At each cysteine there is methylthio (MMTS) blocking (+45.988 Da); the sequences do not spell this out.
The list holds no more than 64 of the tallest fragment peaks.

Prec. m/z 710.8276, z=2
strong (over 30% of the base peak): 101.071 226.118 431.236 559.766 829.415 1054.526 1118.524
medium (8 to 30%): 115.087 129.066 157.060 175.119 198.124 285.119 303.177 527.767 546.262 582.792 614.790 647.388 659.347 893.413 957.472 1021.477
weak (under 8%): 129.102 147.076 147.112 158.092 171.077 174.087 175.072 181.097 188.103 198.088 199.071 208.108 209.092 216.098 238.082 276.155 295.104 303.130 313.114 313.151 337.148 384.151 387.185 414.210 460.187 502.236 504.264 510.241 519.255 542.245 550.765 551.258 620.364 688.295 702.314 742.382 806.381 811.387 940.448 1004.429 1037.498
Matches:
  SSQPQSM[+15.9949]LDQQR (high)
Molecular formula: C55H93N19O23S; Precursor error: -0.4 ppm; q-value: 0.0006; Protein's organism: Homo sapiens; Precursor neutral mass: 1419.641 Da; Peptide ends: one end was not made by the enzyme; Stretches of unproven order: none
Fragment annotation: 101.07 = immonium Q, 147.08 = a2, 157.06 = b2-18, 158.09 = y1-17, 175.07 = b2, 175.12 = y1, 188.10 = internal SQ-28, 198.09 = internal SQ-18, 198.12 = internal QP-28, 216.10 = internal SQ, 226.12 = internal QP, 285.12 = b3-18, 303.13 = b3, 303.18 = y2, 313.15 = internal SQP, 414.21 = y3-17, 431.24 = y3, 460.19 = internal PQSM[+15.9949], 502.24 = y8-18^2, 527.77 = y9-64^2, 546.26 = y4, 550.77 = y9-18^2, 551.26 = y9-17^2, 559.77 = y9^2, 614.79 = y10-18^2, 659.35 = y5, 688.30 = internal PQSM[+15.9949]LD, 702.31 = prec-17^2, 742.38 = y6-64, 806.38 = y6, 829.42 = y7-64, 893.41 = y7, 957.47 = y8-64, 1021.48 = y8, 1054.53 = y9-64, 1118.52 = y9

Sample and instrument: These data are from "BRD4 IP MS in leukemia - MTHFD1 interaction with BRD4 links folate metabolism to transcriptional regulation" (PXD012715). Source organism: Homo sapiens. The sample: material: nuclear extract of leukemia cells; extract: BRD4 immunopurification, on-bead digest. enzyme=trypsin. Acquisition: HCD on Q Exactive.